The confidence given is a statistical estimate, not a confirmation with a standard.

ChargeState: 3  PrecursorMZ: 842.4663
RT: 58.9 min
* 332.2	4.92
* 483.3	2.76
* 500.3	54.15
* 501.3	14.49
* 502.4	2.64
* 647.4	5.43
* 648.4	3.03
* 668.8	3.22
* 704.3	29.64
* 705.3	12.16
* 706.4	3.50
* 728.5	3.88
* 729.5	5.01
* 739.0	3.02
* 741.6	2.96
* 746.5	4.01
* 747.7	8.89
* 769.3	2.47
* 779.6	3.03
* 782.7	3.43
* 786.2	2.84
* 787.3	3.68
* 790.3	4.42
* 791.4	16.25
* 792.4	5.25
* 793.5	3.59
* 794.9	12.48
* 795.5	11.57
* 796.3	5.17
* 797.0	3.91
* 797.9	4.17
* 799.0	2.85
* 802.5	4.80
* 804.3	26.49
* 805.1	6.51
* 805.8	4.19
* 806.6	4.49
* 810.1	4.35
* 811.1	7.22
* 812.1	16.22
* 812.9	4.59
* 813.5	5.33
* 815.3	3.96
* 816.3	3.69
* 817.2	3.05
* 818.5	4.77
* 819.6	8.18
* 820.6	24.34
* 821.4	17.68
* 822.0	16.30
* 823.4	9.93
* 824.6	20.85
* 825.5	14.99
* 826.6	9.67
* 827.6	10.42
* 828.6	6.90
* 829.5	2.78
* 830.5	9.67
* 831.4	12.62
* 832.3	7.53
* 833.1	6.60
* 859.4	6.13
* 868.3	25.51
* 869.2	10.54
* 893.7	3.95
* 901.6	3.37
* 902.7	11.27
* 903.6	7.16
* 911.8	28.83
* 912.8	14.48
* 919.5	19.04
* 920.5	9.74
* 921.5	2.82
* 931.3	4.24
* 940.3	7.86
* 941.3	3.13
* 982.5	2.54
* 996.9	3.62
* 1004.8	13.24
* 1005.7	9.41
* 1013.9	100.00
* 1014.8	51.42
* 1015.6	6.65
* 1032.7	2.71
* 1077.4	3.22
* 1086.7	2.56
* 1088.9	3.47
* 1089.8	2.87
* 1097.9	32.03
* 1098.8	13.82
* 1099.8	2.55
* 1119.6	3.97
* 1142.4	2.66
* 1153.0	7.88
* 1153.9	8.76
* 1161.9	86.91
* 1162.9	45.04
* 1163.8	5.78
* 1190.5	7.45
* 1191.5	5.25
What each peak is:
  332.2 y3 +QGK
  500.3 y5 +PA
  647.4 y6 +M(ox)
  704.3 y7 +G
  791.4 y8 +S
  919.5 y9 +Q
  1032.7 y10 +I
  747.7 b15(2+)
  804.3 b16(2+) +I
  868.3 b17(2+) +Q
  911.8 b18(2+) +S
  1013.9 b20(2+) +GM(ox)
  1097.9 b22(2+) +PA
  1161.9 b23(2+) +Q
  902.7 b18-H2O(2+)
  1004.8 b20-H2O(2+)
  501.3 y5 M+1
  648.4 y6 M+1
  705.3 y7 M+1
  792.4 y8 M+1
  920.5 y9 M+1
Call: LKIPSNVTNGIVVASIQSGM(ox)PAQGK
Probability: 0.99
PTMs: oxidation on M20
Monoisotopic mass: 2524.3683 Da
Error: +3.5 ppm
Matched intensity: 46%
Neutral mass: 2524.377 Da

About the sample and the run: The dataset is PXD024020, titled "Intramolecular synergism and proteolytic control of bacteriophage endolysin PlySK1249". Organisms in this study: Streptococcus agalactiae FSL S3-026 and Streptococcus dysgalactiae subsp. equisimilis SK1249. The study examines how the multidomain architecture of the Streptococcus dysgalactiae phage endolysin PlySK1249 (amidase, LysM binding and CHAP endopeptidase domains) contributes to lysis and how host cell wall proteases cleave it. LC-MS/MS was used for three purposes: peptidoglycan digests from the full enzyme and truncated constructs, gel bands of proteolysed endolysin, and size-exclusion fractions of a cell wall protein extract, to identify the proteases. Enzyme: trypsin. Expect fragment mass errors of up to 0.5 m/z.